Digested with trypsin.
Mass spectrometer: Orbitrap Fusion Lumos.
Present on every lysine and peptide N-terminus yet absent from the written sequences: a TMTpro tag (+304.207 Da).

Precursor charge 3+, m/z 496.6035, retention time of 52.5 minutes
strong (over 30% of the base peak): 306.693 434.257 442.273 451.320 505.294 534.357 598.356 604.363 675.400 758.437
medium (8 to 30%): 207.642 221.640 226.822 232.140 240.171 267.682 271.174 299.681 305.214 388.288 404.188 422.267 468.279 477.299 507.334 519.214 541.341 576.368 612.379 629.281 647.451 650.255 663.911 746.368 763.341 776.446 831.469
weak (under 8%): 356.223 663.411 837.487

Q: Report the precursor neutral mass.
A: 1486.789 Da, found by subtracting 1.00728 from the m/z and multiplying the difference by 3.

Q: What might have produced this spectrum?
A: HVAIIMDGN[Deamidated]GR
Confidence in the match: 0.98

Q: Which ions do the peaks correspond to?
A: {"221.640": "b1++", "232.140": "y2+", "271.174": "b2++", "305.214": "whole tag", "306.693": "b3++", "404.188": "y4+", "442.273": "b1+", "519.214": "y5+", "541.341": "b2+", "612.379": "b3+", "650.255": "y6+", "763.341": "y7+"}

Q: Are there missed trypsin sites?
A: Count: 0.

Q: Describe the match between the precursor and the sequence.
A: The theoretical m/z is 496.6035, which gives an error of 0.0 ppm.

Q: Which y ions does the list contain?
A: y2, y4, y5, y6 and y7.

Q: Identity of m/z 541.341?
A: The ion b2+ gives the peak at m/z 541.341; it corresponds to the first 2 residues (HV), charge 1+.